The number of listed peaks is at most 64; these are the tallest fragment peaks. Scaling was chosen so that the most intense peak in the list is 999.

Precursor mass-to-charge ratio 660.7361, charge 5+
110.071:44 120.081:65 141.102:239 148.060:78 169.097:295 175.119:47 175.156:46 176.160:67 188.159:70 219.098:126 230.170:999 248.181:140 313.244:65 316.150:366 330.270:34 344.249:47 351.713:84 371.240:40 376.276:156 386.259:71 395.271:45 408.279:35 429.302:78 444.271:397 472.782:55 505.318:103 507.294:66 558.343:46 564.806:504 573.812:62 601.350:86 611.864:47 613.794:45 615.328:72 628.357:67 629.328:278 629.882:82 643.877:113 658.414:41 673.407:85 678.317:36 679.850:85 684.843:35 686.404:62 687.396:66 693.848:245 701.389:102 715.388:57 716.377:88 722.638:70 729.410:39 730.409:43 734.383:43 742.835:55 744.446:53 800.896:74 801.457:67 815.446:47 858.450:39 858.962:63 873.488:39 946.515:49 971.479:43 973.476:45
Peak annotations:
ion	m/z
y1	148.060
y2	219.098
whole tag	230.170
y3	316.150
b5^2	444.271
b6^2	472.782
b7-H3PO4^2	507.294
internal-EAK[TMT6plex]	558.343
b8-H3PO4^2	564.806
internal-DGK[TMT6plex]A	601.350
b8^2	613.794
b9-H3PO4^2	629.328
y4	673.407
b9^2	678.317
b10-H3PO4^2	693.848
b10^2	742.835
y5	744.446
b12-H3PO4^2	800.896
y13^2	858.962
y6	873.488
Putative IDs:
* [TMT6plex]-K[TMT6plex]GAGDGS[Phospho]DEEVDGK[TMT6plex]ADGAEAK[TMT6plex]PAE, probability 0.99
Mods: a TMT 6/10/11-plex tag on the N-terminus, a TMT 6/10/11-plex tag on K1, phosphorylation on S7, a TMT 6/10/11-plex tag on K14 and a TMT 6/10/11-plex tag on K21 | Elemental formula: C124[13C]16H228N31[15N]4O53P | Precursor mass error: +1.9 ppm | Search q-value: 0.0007 | Source protein: Myosin-9 (MYH9, P35579) | Protein positions: 1937-1960 | Protein's organism: Homo sapiens | Neutral mass: 3298.644 Da

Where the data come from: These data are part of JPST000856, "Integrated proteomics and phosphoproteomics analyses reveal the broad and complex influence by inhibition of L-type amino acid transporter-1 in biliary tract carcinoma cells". Derived from Homo sapiens. Sample conditions: strain: KKU-213; material: biliary tract cancer cells; extract: IMAC phosphopeptide enrichment. Proteolytic enzyme: trypsin. Instrument: Q Exactive.